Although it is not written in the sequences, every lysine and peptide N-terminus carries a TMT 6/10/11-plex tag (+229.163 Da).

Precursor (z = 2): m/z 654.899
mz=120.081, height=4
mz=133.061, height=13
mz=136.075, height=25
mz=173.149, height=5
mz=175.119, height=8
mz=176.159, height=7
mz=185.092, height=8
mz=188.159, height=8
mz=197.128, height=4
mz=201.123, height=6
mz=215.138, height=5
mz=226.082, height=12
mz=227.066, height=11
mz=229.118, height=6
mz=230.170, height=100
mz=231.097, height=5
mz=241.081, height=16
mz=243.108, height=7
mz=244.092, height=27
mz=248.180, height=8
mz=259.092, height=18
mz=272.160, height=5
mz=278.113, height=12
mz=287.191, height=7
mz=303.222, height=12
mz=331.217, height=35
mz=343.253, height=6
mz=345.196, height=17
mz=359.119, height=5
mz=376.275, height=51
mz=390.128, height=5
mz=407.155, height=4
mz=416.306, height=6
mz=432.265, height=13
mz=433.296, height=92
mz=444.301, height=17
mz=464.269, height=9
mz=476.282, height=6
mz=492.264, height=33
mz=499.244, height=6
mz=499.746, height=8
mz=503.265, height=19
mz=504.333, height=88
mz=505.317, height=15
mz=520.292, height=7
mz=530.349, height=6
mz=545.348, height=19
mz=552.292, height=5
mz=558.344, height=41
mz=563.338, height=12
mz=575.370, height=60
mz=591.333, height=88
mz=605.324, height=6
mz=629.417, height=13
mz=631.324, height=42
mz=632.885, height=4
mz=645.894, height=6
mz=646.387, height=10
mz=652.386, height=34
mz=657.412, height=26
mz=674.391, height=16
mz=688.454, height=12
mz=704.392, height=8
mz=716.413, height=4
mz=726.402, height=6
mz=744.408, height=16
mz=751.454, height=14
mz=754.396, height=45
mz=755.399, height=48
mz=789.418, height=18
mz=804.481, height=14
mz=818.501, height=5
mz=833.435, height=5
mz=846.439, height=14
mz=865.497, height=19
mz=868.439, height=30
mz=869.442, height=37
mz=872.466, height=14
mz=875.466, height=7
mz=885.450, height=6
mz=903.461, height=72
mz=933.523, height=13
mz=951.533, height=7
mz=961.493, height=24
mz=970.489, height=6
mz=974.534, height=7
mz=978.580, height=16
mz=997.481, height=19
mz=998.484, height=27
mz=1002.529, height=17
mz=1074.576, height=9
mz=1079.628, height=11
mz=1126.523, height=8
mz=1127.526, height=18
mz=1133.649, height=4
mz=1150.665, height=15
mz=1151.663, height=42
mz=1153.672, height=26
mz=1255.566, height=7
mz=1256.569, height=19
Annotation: 230.170 = intact tag, 376.275 = y1, 558.344 = b3, 331.217 = b1, 652.386 = y3, 657.412 = b4, 865.497 = y5, 444.301 = b2, 978.580 = y6, 505.317 = y2, 804.481 = b5, 751.454 = y4, 629.417 = a4, 933.523 = b6, 303.222 = a1, 646.387 = precursor-17^2+, 416.306 = a2, 645.894 = precursor-18^2+, 530.349 = a3, 120.081 = imm(F)
Likeliest peptide: TLNVFEK
Match confidence: 0.99
PTMs: only the fixed ones
Bond coverage: 6 of 6
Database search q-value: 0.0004
Species: Drosophila melanogaster
Measured neutral mass: 1307.783 Da
Residues the ladder does not order: none

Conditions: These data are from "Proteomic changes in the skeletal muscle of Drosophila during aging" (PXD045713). organism=Drosophila melanogaster. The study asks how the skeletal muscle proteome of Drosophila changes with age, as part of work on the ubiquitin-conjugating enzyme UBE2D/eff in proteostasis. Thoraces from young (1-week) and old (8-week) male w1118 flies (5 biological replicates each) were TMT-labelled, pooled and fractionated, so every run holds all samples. Sample conditions: run type: fraction series; strain: w1118; material: thorax (skeletal muscle), male; mixed conditions: age 1 week and 8 weeks; fraction: 5. Proteolysis was carried out with trypsin. Fragmentation: HCD; instrument: Orbitrap Fusion.